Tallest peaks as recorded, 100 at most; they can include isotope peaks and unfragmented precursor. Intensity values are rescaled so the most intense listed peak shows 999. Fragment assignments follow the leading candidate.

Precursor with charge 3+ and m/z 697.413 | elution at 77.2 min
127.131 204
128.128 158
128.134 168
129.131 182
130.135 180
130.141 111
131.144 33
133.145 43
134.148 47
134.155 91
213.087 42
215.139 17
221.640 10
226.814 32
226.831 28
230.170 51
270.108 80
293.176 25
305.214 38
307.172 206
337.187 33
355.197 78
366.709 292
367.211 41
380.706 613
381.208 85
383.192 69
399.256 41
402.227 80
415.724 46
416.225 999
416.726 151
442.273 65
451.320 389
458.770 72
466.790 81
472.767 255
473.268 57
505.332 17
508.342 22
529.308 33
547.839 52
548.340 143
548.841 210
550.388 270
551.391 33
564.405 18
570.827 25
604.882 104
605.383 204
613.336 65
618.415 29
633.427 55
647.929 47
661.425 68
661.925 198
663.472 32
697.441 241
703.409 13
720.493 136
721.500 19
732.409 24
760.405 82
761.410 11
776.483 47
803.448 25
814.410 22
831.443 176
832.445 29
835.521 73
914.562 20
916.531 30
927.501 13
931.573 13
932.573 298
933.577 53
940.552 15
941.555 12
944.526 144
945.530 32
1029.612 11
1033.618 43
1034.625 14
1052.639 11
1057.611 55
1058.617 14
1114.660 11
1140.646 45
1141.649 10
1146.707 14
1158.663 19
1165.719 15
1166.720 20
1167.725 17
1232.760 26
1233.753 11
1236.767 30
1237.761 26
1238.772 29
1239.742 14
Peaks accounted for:
m/z 127.131: reporter ion
m/z 128.128: reporter ion
m/z 128.134: reporter ion
m/z 129.131: reporter ion
m/z 130.135: reporter ion
m/z 130.141: reporter ion
m/z 131.144: reporter ion
m/z 133.145: reporter ion
m/z 134.148: reporter ion
m/z 134.155: reporter ion
m/z 213.087: internal PD
m/z 215.139: internal LT
m/z 221.640: b1²⁺
m/z 270.108: internal PDG
m/z 305.214: cleaved tag
m/z 307.172: b3²⁺
m/z 380.706: b4²⁺
m/z 381.208: b4²⁺+i
m/z 383.192: internal PDGL
m/z 416.225: b5²⁺
m/z 416.726: b5²⁺+i
m/z 442.273: b1
m/z 451.320: y1
m/z 466.790: y6²⁺
m/z 472.767: b6²⁺
m/z 473.268: b6²⁺+i
m/z 529.308: b7²⁺
m/z 550.388: y2
m/z 551.391: y2+i
m/z 570.827: b8-H2O²⁺
m/z 613.336: b3
m/z 663.472: y3
m/z 720.493: y4
m/z 721.500: y4+i
m/z 732.409: a4
m/z 760.405: b4
m/z 761.410: b4+i
m/z 803.448: a5
m/z 814.410: b5-NH3
m/z 831.443: b5
m/z 832.445: b5+i
m/z 835.521: y5
m/z 914.562: y6-H2O
m/z 916.531: a6
m/z 927.501: b6-NH3
m/z 932.573: y6
m/z 933.577: y6+i
m/z 944.526: b6
m/z 945.530: b6+i
m/z 1029.612: a7
m/z 1033.618: y7
m/z 1034.625: y7+i
m/z 1057.611: b7
m/z 1058.617: b7+i
m/z 1140.646: b8-H2O
m/z 1141.649: b8-H2O+i
m/z 1146.707: y8
m/z 1158.663: b8
Possible peptides:
  [TMTpro]-HGNFALLTPDGLVK[TMTpro]	very strong
Chemical formula: C84[13C]14H158N20[15N]4O25; Bonds covered: 12 of 13; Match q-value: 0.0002

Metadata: The digesting enzyme was trypsin. For these measurements the instrument was Orbitrap Fusion Lumos.